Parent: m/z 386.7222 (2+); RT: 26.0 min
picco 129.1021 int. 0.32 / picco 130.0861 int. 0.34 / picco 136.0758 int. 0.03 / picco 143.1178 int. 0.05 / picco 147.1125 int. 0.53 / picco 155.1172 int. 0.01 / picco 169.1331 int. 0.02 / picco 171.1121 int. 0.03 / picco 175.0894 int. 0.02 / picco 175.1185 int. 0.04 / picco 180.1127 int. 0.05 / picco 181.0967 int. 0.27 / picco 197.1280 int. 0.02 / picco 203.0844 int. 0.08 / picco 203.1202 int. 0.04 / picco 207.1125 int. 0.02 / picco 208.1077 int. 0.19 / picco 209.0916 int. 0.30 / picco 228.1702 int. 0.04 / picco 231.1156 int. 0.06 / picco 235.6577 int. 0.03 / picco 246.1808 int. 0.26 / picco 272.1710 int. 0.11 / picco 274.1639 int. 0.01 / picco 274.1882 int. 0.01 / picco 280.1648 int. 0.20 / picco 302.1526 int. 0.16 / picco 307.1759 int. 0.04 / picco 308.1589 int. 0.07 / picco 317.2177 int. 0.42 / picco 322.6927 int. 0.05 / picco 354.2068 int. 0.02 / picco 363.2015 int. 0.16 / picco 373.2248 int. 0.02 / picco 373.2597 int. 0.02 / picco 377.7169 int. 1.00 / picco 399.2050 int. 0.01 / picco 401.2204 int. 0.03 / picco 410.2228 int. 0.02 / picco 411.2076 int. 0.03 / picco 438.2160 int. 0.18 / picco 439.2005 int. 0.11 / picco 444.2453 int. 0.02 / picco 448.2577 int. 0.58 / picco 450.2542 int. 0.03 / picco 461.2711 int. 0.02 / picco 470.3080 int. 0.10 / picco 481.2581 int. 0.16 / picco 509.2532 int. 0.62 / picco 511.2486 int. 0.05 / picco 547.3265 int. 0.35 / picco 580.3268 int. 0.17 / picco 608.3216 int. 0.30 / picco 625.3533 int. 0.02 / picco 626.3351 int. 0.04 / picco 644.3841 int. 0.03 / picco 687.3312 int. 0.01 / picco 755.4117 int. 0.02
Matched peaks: 377.7169 (prec-H2O++); 509.2532 (b5-H2O+); 448.2577 (y4+); 147.1125 (y1+); 317.2177 (y3+); 547.3265 (y5+); 130.0861 (y1-NH3+); 129.1021 (y1-H2O+); 209.0916 (b2-NH3+); 608.3216 (b6-H2O+); 246.1808 (y2+); 208.1077 (b2-H2O+); 438.2160 (b4-H2O+); 302.1526 (internal-VMA); 439.2005 (b4-NH3+); 203.0844 (internal-MA); 308.1589 (b3-NH3+); 231.1156 (internal-VM); 143.1178 (internal-AV-CO); 322.6927 (y6++); 307.1759 (b3-H2O+); 626.3351 (b6+); 228.1702 (y2-H2O+); 203.1202 (internal-VM-CO); 644.3841 (y6+); 171.1121 (internal-AV); 401.2204 (internal-VMAV); 197.1280 (internal-PV); 169.1331 (internal-PV-CO); 175.0894 (internal-MA-CO); 399.2050 (internal-PVMA); 274.1639 (y5++)
First choice: QPVMAVK - almost certain
Modifications: none
Explained intensity: 79%
Bonds covered: 6 of 6

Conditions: The analysed material came from Homo sapiens. Dissociation method: HCD.